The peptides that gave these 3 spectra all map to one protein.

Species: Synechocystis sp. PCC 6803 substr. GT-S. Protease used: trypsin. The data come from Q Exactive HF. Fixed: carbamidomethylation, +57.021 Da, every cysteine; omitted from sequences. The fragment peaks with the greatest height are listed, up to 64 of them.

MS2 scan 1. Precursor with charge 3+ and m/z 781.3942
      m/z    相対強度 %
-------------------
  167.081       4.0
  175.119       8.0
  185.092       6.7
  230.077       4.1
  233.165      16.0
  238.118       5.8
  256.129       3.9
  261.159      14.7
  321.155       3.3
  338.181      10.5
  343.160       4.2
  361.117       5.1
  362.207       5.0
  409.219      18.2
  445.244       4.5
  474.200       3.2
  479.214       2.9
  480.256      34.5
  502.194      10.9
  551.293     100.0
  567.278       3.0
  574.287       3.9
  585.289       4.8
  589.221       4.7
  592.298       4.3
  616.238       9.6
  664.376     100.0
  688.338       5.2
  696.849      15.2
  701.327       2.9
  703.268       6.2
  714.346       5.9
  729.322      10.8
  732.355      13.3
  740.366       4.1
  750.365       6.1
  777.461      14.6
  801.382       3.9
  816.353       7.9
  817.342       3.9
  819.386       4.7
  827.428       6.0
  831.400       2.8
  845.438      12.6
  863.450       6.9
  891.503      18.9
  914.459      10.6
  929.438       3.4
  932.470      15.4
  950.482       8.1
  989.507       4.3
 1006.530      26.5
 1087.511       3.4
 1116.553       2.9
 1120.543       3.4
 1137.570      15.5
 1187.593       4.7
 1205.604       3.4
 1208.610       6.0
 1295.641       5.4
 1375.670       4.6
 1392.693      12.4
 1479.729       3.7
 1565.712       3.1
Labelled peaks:
  175.119 y1 +R
  338.181 y2 +Y
  409.219 y3 +A
  480.256 y4 +A
  551.293 y5 +A
  664.376 y6 +I
  777.461 y7 +L
  891.503 y8 +N
  1006.530 y9 +D
  1137.570 y10 +M
  1208.610 y11 +A
  1295.641 y12 +S
  1392.693 y13 +P
  696.849 y13²⁺
  1479.729 y14 +S
  740.366 y14²⁺
  261.159 b2 +IF
  362.207 b3 +T
  592.298 b5 +TE
  750.365 b7 +GT
  863.450 b8 +L
  950.482 b9 +S
  1205.604 b12 +PSA
  1565.712 b15 +MDN
  321.155 y2-NH3
  989.507 y9-NH3
  1120.543 y10-NH3
  1375.670 y13-NH3
  688.338 y13-NH3²⁺
  445.244 b4-H2O
  574.287 b5-H2O
  732.355 b7-H2O
  845.438 b8-H2O
  932.470 b9-H2O
  1116.553 b11-H2O
  1187.593 b12-H2O
  233.165 a2
  167.081 internal-SP-H2O
  185.092 internal-SP
  230.077 internal-DN
  238.118 internal-PSA-H2O
  256.129 internal-PSA
  343.160 internal-DNL
  361.117 internal-MDN
  474.200 internal-MDNL
  479.214 internal-FTTE
  502.194 internal-PSAMD
  616.238 internal-PSAMDN
Likeliest peptide: IFTTEGTLSPSAMDNLIAAAYR, confident

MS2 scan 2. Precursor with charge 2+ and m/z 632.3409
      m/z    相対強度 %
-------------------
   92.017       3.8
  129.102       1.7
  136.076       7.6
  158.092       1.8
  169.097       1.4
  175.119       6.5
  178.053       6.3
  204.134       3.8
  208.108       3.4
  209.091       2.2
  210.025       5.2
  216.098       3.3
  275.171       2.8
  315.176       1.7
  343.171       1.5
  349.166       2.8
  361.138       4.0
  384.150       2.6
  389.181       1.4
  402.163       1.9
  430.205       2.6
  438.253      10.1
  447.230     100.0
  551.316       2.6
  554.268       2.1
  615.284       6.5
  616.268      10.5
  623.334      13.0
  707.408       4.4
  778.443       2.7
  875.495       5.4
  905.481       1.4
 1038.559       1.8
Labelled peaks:
  204.134 y2 +GK
  275.171 y3 +A
  551.316 y5 +YL
  707.408 y7 +GV
  778.443 y8 +A
  875.495 y9 +P
  438.253 y9²⁺
  1038.559 y10 +Y
  389.181 b3 +QPY
  129.102 y1-H2O
  208.108 b2-H2O
  209.091 b2-NH3
  623.334 precursor-H2O²⁺
  136.076 immonium Y
Likeliest peptide: QPYPAGVYLAGK, confident

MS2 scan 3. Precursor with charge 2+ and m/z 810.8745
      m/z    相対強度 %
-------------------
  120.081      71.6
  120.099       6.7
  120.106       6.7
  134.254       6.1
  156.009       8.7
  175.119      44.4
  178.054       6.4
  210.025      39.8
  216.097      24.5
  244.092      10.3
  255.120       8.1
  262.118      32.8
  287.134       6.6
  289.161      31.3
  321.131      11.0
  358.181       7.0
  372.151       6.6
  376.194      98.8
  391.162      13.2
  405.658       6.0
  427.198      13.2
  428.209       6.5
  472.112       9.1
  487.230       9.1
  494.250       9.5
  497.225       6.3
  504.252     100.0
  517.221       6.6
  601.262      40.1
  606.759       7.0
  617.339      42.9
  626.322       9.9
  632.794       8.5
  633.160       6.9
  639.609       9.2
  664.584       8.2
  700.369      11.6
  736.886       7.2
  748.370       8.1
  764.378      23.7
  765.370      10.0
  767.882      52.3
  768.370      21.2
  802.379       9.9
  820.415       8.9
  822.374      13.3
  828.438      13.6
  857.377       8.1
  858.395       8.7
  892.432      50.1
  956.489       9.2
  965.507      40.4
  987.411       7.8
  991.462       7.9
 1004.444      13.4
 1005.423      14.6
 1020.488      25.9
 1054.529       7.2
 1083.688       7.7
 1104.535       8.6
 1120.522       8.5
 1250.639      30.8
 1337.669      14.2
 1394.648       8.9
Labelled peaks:
  175.119 y1 +R
  289.161 y2 +N
  376.194 y3 +S
  504.252 y4 +Q
  617.339 y5 +I
  764.378 y6 +M[Oxidation]
  892.432 y7 +Q
  1020.488 y8 +Q
  601.262 b5
  857.377 b7 +QQ
  358.181 y3-H2O
  487.230 y4-NH3
  700.369 y6-CH4SO
  956.489 y8-CH4SO
  216.097 internal-QS
  244.092 internal-NE
  262.118 internal-FN
  372.151 internal-NEQ
  391.162 internal-FNE
  120.081 immonium F
Likeliest peptide: [Gln->pyro-Glu]-QVFNEQQM[Oxidation]IQSNR, confident

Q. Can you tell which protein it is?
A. Photosystem I-associated linker protein CpcL (cpcL, P74625).

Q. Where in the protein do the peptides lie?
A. IFTTEGTLSPSAMDNLIAAAYR (30-51), QVFNEQQMIQSNR (52-64), QPYPAGVYLAGK (211-222).

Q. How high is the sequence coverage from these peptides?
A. Covered residues: 47/249 (19%).